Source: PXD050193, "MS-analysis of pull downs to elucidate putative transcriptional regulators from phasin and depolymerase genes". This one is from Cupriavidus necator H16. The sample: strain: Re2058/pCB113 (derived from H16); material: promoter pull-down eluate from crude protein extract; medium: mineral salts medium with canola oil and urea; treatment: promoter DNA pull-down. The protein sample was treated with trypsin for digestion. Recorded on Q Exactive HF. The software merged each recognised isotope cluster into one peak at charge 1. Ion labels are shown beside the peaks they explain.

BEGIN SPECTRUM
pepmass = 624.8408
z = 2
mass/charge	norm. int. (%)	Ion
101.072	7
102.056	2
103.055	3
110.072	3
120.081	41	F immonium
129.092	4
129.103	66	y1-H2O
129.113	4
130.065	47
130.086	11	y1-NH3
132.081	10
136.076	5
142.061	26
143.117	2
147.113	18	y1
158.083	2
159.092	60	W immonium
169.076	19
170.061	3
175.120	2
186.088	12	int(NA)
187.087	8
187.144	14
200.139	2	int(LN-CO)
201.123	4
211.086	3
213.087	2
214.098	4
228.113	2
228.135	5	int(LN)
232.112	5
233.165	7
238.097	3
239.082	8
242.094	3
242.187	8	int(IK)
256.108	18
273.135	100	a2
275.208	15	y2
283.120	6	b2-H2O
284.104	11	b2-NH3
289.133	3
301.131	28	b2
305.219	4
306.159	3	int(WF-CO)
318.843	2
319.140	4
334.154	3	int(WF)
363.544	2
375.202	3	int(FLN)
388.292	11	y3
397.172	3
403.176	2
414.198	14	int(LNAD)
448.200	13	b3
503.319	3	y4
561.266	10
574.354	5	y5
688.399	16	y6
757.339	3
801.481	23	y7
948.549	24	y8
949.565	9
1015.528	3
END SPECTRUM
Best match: NWFLNADIKK
Confidence: 99%
Modified residues: none
Molecular formula: C59H89N15O15
Calculated monoisotopic mass: 1247.6663 Da
Error: +0.6 ppm
Backbone bonds with an ion: 8 of 9
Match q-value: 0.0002
Observed mass: 1247.667 Da